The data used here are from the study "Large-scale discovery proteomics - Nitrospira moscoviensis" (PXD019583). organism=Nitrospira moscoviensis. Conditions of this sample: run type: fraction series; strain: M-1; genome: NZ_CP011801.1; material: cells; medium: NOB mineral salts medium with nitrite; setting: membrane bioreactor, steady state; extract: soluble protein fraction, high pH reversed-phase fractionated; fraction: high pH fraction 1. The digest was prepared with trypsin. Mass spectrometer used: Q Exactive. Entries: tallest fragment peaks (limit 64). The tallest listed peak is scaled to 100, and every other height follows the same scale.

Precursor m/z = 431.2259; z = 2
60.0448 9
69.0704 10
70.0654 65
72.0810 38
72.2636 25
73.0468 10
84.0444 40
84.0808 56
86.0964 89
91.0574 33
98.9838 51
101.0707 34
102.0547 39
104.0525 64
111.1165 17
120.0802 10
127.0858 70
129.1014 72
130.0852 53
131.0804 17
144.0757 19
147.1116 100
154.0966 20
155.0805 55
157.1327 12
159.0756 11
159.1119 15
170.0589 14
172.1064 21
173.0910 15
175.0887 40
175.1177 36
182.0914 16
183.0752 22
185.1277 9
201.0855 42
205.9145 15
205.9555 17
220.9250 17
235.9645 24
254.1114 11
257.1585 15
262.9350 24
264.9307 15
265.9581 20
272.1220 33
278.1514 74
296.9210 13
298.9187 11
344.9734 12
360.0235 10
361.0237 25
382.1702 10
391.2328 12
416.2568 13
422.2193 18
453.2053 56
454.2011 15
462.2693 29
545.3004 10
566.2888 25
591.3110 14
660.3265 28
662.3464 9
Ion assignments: 84.0444 imm(E-H2O) | 84.0808 imm(K-NH3) | 86.0964 imm(L/I) | 101.0707 a1 | 102.0547 imm(E) | 104.0525 imm(M) | 129.1014 y1-H2O | 130.0852 y1-NH3 | 147.1116 y1 | 172.1064 a2 | 182.0914 b2-H2O | 183.0752 b2-NH3 | 254.1114 b3-NH3 | 272.1220 internal AAE | 278.1514 y2 | 382.1702 b4-H2O | 391.2328 y3 | 422.2193 parent-H2O^2+ | 453.2053 b5-H2O | 462.2693 y4 | 566.2888 b6-H2O | 591.3110 y5 | 662.3464 y6
Best match: QAAEAIMK
Posterior probability: 0.99
PTMs: none
Precursor error: -6.2 ppm
Protein match: Acetolactate synthase (ilvI, A0A0K2G8J7)
Protein positions: 195-202
Taxon: Nitrospira moscoviensis
Precursor neutral mass: 860.437 Da
Order not shown by the fragments: Q1-A2